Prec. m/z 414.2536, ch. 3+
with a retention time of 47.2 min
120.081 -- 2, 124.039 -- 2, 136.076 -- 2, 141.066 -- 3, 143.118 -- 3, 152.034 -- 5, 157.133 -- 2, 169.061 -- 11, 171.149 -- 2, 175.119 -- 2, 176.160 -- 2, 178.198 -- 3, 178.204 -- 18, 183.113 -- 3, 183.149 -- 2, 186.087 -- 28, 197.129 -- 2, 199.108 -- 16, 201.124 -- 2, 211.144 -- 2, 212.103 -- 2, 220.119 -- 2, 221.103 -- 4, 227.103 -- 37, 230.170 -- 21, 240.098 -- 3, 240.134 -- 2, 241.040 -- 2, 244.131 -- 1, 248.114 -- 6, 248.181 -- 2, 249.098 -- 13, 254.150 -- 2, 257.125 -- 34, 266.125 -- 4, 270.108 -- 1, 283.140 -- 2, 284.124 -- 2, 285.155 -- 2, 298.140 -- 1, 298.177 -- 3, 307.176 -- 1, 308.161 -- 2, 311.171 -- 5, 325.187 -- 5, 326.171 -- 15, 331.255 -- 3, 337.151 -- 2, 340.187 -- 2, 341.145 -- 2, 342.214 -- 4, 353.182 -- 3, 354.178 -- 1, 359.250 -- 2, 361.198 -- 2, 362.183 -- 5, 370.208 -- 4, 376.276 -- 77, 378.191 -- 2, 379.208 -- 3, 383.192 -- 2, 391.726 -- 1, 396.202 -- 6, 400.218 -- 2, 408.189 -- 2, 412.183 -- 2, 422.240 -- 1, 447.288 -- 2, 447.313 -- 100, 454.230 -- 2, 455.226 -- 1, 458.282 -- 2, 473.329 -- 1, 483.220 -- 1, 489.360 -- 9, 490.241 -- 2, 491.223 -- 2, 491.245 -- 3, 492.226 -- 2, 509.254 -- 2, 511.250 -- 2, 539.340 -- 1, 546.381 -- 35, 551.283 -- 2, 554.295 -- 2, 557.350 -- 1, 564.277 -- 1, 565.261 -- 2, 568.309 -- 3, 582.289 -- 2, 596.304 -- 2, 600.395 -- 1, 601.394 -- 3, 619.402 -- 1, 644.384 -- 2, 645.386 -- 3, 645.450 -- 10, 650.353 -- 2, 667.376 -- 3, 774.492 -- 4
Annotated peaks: 376.276 y1 +K(tmt); 447.313 y2 +A; 546.381 y3 +V; 645.450 y4 +V; 774.492 y5 +E; 186.087 b2 +GQ; 257.125 b3 +A; 370.208 b4 +L; 596.304 b6 +PE; 359.250 y1-NH3; 169.061 b2-NH3; 240.098 b3-NH3; 353.182 b4-NH3; 342.214 a4; 568.309 a6; 183.149 internal LP-CO; 199.108 internal PE-CO; 211.144 internal LP; 227.103 internal PE; 308.161 internal PEV-H2O; 326.171 internal PEV; 340.187 internal LPE; 230.170 tag ion
Peptide: GQALPEVVAK(tmt), probability 99%
Chemical formula: C53[13C]4H98N13[15N]O16
Calculated mass: 1239.7390 Da
Intensity explained: 66%
Cleavages seen: 8 of 9
Protein: Cytosolic 10-formyltetrahydrofolate dehydrogenase (Aldh1l1, Q8R0Y6)
Position in protein: 63-72
Protein's organism: Mus musculus
Residues the ladder does not order: G1-Q2

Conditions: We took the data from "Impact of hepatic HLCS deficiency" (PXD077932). The sample originates from Mus musculus. Sample conditions: run type: fraction series; material: liver; genotype: Hlcs floxed; time: 24 h fasted; tmt mix: eGFP-injected control and iCre-injected Hlcs liver knockout; fraction: 20. Cleaved with trypsin. Run on Orbitrap Fusion Lumos, fragmented with HCD.